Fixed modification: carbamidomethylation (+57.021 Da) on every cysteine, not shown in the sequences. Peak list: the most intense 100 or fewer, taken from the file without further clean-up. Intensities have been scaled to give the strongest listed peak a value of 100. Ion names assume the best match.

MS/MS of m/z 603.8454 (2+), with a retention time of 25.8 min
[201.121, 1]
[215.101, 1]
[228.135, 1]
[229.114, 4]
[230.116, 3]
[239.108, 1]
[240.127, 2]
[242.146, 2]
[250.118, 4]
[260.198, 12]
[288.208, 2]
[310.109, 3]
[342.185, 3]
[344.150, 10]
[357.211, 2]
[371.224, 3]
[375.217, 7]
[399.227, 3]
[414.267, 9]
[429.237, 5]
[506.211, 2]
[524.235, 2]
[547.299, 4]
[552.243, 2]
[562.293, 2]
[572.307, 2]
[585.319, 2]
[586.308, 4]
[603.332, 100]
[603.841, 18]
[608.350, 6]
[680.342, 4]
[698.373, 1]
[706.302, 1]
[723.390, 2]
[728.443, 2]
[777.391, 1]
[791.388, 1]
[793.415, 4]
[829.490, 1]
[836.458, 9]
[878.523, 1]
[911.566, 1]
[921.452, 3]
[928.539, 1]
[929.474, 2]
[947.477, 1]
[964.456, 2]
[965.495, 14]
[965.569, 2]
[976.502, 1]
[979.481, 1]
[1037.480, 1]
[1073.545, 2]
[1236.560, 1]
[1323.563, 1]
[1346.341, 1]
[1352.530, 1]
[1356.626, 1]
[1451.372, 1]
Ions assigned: 260.20 [y2 +IK], 414.27 [y4 +PG], 608.35 [y6 +GH], 723.39 [y7 +D], 836.46 [y8 +L], 965.50 [y9 +E], 547.30 [y10 2+ +K], 371.22 [b3 +LKE], 793.42 [b7], 947.48 [b9 +PG], 929.47 [b9-H2O], 603.84 [precursor 2+]
Ranking: {"LKELDGHPGIK": "99%"}
Mods: none
Calculated monoisotopic mass: 1205.6768 Da
Cleavages seen: 7 of 10
Order taken from the database: G6-H7, P8-G9, I10-K11

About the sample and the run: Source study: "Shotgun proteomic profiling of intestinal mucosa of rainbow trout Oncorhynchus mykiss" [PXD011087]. The sample comes from Oncorhynchus mykiss. Sample details: material: posterior intestinal mucosa; treatment: Yersinia ruckeri biotype 1 (CSF007-82) bath exposure; time: 3 days post exposure; extract: FASP tryptic digest. The digest was prepared with trypsin. Recorded on TripleTOF 5600.